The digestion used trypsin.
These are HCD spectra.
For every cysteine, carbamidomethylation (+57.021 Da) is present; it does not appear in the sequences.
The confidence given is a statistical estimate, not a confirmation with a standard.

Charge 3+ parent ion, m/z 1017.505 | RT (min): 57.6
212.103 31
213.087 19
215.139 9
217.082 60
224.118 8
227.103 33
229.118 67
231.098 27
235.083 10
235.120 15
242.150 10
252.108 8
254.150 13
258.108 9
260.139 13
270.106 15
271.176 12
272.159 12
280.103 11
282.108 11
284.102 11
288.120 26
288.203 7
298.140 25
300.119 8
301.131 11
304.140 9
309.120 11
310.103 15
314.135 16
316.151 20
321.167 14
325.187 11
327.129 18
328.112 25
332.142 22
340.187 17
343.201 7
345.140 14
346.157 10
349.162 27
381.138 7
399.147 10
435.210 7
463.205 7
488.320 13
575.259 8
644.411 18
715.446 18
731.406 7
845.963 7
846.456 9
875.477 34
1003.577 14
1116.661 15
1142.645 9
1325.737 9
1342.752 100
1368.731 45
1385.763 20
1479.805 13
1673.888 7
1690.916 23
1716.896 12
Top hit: no reliable match
Measured neutral mass: 3049.493 Da